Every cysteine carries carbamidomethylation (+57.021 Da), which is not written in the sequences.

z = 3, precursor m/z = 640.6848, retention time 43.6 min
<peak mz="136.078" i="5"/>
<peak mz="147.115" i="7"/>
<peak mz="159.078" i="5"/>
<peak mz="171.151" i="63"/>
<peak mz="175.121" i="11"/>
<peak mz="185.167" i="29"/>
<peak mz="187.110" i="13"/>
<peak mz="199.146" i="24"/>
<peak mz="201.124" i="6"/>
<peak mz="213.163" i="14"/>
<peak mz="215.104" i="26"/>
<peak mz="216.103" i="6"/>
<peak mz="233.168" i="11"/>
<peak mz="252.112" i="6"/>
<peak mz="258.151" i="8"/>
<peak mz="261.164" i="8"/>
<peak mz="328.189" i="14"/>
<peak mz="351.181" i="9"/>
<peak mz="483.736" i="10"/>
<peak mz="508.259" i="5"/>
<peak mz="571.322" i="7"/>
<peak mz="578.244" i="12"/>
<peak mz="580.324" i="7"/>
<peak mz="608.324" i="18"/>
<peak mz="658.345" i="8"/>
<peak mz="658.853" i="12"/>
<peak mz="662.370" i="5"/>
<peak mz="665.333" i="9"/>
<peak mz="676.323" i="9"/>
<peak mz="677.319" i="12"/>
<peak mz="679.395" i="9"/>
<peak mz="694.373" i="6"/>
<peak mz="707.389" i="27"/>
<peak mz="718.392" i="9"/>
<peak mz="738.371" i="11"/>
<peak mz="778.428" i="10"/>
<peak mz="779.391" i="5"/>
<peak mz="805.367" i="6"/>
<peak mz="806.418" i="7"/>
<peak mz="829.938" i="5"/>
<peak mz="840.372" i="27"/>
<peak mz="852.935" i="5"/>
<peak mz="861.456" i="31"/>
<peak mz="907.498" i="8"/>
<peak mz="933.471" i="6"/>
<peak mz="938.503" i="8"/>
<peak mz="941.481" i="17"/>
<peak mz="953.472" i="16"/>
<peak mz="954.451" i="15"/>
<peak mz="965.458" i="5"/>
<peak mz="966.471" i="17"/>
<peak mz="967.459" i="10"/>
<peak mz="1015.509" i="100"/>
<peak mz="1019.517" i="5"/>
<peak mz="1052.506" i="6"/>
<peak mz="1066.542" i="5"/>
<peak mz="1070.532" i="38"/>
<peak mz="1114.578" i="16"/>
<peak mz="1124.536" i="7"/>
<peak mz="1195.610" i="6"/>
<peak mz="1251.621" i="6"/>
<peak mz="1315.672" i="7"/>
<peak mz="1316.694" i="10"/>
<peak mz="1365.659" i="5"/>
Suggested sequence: VVSGLVNHVPLEQMQNR
Posterior probability: 0.99
PTMs: none
Elemental formula: C82H138N26O25S
Theoretical neutral mass: 1919.0047 Da
Share of listed intensity explained: 34%
Cleavages seen: 7 of 16
Organism: Homo sapiens
What each peak is:
175.121 y1
676.323 y5
805.367 y6
1015.509 y8
508.259 y8++
1114.578 y9
1251.621 y10
861.456 y15++
199.146 b2
852.935 y15-NH3++
171.151 a2
351.181 int(VNH)

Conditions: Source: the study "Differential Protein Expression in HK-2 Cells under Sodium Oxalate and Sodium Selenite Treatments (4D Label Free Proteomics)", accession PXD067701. The biological source of the sample is Homo sapiens. The protease here was trypsin. Instrument and fragmentation method: Q Exactive, HCD.